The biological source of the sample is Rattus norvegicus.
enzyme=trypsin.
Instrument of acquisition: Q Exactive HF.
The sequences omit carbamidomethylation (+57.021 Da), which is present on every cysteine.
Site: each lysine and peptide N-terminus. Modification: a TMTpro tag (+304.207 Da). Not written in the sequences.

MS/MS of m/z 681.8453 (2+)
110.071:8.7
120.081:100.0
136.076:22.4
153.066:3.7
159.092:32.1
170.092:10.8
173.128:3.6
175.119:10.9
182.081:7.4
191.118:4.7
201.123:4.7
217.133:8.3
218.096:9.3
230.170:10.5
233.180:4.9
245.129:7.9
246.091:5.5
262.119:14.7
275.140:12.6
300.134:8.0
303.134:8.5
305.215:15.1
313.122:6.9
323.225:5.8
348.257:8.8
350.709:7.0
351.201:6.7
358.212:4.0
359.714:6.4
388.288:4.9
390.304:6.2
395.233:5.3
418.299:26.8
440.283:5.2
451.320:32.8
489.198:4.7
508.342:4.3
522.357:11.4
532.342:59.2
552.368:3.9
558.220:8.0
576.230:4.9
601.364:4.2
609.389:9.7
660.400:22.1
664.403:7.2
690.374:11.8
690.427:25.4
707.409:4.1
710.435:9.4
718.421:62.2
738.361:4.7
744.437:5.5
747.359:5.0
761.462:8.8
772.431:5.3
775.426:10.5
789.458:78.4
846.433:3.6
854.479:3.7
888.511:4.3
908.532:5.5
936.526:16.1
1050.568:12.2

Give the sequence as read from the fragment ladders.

Given a precursor m/z of 681.8453 and a charge of 2+, the neutral mass equals 1361.676 Da.

The b-ion series, read from the N-terminus, with a start of 1.007 (one proton):
b1 418.299: +417.292 = L/I with the terminal +304.21
b2 532.342: +114.043 = N
b3 718.421: +186.079 = W
b4 789.458: +71.037 = A
b5 936.526: +147.068 = F
b6 1050.568: +114.042 = N
Last b -> MH+ - H2O (whole peptide): 294.10 = a gap that could be F + M(+15.99), or M + Y

These steps get as far as LNWAFN(294.10 Da), leaving the gaps open. L stands for leucine or isoleucine, which have the same mass.

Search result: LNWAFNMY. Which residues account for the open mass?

MY weighs 294.104, for the gap of 294.10.
Whole peptide: calculated 1361.676 Da, measured 1361.676.

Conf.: confident, 99%
Assignments: 120.08 [immonium F], 136.08 [immonium Y], 159.09 [immonium W], 182.08 [y1+], 218.10 [internal NM-CO], 246.09 [internal NM], 262.12 [internal FN], 305.22 [cleaved tag], 313.12 [y2+], 390.30 [a1+], 418.30 [b1+], 532.34 [b2+], 690.43 [a3+], 718.42 [b3+], 761.46 [a4+], 772.43 [b4-NH3+], 789.46 [b4+], 908.53 [a5+], 936.53 [b5+], 1050.57 [b6+]